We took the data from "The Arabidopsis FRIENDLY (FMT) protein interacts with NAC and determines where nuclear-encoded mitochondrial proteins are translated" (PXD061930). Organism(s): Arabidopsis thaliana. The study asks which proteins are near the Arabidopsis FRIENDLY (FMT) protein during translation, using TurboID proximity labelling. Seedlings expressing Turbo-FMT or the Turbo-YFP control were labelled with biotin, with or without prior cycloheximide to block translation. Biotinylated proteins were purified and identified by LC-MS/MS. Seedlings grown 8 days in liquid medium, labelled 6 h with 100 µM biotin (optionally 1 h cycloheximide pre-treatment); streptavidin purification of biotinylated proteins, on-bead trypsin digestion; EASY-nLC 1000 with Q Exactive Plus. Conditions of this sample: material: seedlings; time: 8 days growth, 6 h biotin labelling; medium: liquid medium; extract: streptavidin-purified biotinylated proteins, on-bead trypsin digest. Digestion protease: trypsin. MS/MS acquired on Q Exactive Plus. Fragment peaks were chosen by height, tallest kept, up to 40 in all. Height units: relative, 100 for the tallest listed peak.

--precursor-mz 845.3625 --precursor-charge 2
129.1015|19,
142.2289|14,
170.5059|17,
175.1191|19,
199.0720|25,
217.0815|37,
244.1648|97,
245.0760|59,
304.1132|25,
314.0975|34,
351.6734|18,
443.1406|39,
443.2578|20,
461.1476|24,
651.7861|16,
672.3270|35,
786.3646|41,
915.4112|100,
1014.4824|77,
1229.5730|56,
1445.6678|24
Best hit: DESESQVENNDAQPK (very high, 99%)
Modified residues: none
Monoisotopic mass: 1688.7126 Da
Precursor error: -1.2 ppm
Intensity explained: 83%
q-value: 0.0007
Peak assignments:
129.1015|19 <y1-H2O>,
142.2289|14 <unassigned>,
170.5059|17 <unassigned>,
175.1191|19 <unassigned>,
199.0720|25 <unassigned>,
217.0815|37 <a2>,
244.1648|97 <y2>,
245.0760|59 <b2>,
304.1132|25 <a3>,
314.0975|34 <b3-H2O>,
351.6734|18 <unassigned>,
443.1406|39 <b4-H2O>,
443.2578|20 <y4>,
461.1476|24 <b4>,
651.7861|16 <unassigned>,
672.3270|35 <y6>,
786.3646|41 <y7>,
915.4112|100 <y8>,
1014.4824|77 <y9>,
1229.5730|56 <y11>,
1445.6678|24 <unassigned>